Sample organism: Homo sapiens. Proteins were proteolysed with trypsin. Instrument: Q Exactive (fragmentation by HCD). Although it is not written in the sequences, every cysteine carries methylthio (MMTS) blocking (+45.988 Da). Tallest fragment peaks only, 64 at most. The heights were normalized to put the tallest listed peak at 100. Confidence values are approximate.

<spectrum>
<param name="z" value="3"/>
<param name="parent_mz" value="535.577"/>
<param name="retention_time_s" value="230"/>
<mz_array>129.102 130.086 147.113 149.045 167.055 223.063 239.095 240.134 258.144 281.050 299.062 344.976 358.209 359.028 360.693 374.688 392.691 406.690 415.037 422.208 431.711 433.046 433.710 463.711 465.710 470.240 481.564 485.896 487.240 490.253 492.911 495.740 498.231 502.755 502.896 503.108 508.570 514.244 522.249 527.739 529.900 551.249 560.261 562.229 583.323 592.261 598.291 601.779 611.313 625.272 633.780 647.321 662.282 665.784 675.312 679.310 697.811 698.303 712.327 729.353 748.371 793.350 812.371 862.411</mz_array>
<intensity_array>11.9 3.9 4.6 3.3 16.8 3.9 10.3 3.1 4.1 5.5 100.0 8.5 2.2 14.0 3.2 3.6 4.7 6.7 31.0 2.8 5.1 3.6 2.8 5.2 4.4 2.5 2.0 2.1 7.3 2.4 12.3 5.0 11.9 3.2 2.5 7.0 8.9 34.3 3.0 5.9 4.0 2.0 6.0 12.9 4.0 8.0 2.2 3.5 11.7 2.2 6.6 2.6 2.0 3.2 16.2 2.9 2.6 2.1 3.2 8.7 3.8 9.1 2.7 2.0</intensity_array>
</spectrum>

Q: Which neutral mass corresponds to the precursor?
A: 1603.709 Da, which is the difference m/z − 1.00728 multiplied by 3.

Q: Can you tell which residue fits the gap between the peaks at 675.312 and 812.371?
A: The residue matching the gap of 137.059 is histidine (H), residue mass 137.059.

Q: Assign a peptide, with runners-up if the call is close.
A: RM[Oxidation]EELHNQEM[Oxidation]QK
Assignment confidence: almost certain, 99%

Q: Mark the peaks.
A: 147.113: y1 +K, 422.208: y3 +M[Oxidation]Q, 551.249: y4 +E, 679.310: y5 +Q, 793.350: y6 +N, 465.710: y7²⁺ +H, 522.249: y8²⁺ +L, 562.229: b4, 675.312: b5 +L, 812.371: b6 +H, 406.690: b6²⁺, 463.711: b7²⁺ +N, 527.739: b8²⁺ +Q, 592.261: b9²⁺ +E, 665.784: b10²⁺ +M[Oxidation], 129.102: y1-H2O, 130.086: y1-NH3, 258.144: y2-NH3, 358.209: y3-CH4SO, 662.282: y5-NH3, 729.353: y6-CH4SO, 433.710: y7-CH4SO²⁺, 490.253: y8-CH4SO²⁺, 498.231: b4-CH4SO, 611.313: b5-CH4SO, 748.371: b6-CH4SO, 862.411: b7-CH4SO, 647.321: a5, 514.244: parent-CH4SO³⁺, 529.900: parent-NH3³⁺

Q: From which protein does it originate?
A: Splicing factor, proline- and glutamine-rich (SFPQ, P23246), residues 548 to 559.

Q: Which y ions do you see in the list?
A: y1, y3, y4, y5, y6, y7 and y8.

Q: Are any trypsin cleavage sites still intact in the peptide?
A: The number of missed sites is 1: after R1.